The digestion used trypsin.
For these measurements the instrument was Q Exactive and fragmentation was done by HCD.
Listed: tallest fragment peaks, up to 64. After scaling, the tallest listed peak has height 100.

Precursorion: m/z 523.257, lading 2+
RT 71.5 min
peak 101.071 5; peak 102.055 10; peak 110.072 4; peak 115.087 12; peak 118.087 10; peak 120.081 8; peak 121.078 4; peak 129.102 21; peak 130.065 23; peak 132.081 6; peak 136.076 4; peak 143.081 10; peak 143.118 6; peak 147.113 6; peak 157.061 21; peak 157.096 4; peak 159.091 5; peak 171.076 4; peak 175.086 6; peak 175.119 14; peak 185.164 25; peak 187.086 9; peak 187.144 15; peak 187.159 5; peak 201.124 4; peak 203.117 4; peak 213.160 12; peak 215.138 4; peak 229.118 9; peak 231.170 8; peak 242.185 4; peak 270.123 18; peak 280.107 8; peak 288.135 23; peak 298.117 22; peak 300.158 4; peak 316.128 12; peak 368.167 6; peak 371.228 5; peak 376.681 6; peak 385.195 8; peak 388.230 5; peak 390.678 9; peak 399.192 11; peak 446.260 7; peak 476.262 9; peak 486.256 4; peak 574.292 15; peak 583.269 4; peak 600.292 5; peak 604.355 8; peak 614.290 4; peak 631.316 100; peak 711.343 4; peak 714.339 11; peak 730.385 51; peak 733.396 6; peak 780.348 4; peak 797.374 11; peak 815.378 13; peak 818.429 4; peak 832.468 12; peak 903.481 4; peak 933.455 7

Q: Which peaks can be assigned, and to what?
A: a1 (102.055), immonium W (159.091), y1 (175.119), a2 (288.135), b2-18 (298.117), b2 (316.128), y3 (388.230), y5 (574.292), y6-17 (614.290), y6 (631.316), y7 (730.385)

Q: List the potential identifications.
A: EWVGGENVR
Estimated confidence: very strong

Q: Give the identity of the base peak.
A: What appears at m/z 631.316 is y6, namely the last 6 residues (GGENVR), charge 1+.

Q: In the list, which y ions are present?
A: y1, y3, y5, y6 and y7.